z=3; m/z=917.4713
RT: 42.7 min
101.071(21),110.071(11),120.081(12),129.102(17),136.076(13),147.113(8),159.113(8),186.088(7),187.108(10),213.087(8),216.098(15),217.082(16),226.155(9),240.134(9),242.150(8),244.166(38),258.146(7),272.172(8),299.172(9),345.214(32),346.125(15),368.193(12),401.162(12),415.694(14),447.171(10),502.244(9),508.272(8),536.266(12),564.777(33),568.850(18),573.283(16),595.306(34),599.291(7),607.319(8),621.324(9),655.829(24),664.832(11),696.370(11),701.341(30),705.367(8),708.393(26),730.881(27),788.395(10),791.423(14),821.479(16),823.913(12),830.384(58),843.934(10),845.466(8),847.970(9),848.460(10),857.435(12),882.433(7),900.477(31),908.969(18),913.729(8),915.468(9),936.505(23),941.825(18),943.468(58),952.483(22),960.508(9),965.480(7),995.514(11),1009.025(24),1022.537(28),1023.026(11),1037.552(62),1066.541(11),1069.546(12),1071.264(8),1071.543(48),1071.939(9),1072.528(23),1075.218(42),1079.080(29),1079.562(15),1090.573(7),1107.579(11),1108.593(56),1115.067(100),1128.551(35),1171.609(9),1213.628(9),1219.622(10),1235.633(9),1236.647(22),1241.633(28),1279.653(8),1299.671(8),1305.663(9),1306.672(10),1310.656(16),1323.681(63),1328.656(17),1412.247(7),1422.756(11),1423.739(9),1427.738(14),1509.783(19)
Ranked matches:
  MRDVAQEIQGLSVSQATDILSYTPK [99%]
Elemental formula: C118H196N32O41S
Calculated monoisotopic mass: 2749.3956 Da
Precursor mass error: -1.3 ppm
Intensity explained: 57%
Bond coverage: 21 of 24
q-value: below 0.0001
Protein: Large ribosomal subunit protein uL22 (rplV, B2UMT4)
Organism: Akkermansia muciniphila
Stretches of unproven order: M1-V4
Fragment assignments:
| m/z | ion |
|---|---|
| 1323.68 | y12 |
| 1037.55 | y9 |
| 830.38 | b7 |
| 943.47 | b8 |
| 1108.59 | y10 |
| 244.17 | y2 |
| 1128.55 | b10 |
| 595.31 | y5 |
| 564.78 | b10++ |
| 345.21 | y3 |
| 701.34 | b6 |
| 1241.63 | b11 |
| 708.39 | y6 |
| 655.83 | b12-H2O++ |
| 936.51 | y8 |
| 1236.65 | y11 |
| 101.07 | immonium Q |
| 1509.78 | y14 |
| 129.10 | y1-H2O |
| 1328.66 | b12 |
| 217.08 | internal-TD |
| 573.28 | b5 |
| 821.48 | y7 |
| 1310.66 | b12-H2O |
| 216.10 | internal-SQ |
| 415.69 | b7++ |
| 1427.74 | b13 |
| 136.08 | immonium Y |
| 1069.55 | b20-H2O++ |
| 857.44 | b16++ |
| 536.27 | b9++ |
| 1422.76 | y13 |
| 664.83 | b12++ |
| 1306.67 | y12-H2O 13C |
| 1219.62 | y11-NH3 |
| 187.11 | internal-SV |
| 502.24 | b4 |
| 915.47 | a8 |
| 226.16 | y2-H2O |
| 240.13 | internal-GLS-H2O |
| 299.17 | internal-VAQ |
| 621.32 | b11++ |
| 1305.66 | y12-H2O |
| 147.11 | y1 |
| 242.15 | internal-IQ |
| 508.27 | y4 |
| 705.37 | b13-H2O++ |
| 159.11 | internal-SV-CO |
| 1090.57 | y10-H2O |
| 186.09 | internal-QG |
| 258.15 | internal-GLS |
| 965.48 | b18++ |

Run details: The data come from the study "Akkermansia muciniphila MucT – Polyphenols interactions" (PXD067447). The sample was prepared from Akkermansia muciniphila ATCC BAA-835. Sample conditions: strain: MucT (ATCC BAA-835); material: cells; medium: basal medium; treatment: vehicle control; time: 12 h. The protease here was trypsin. Spectra from Orbitrap Exploris 480, fragmentation method HCD.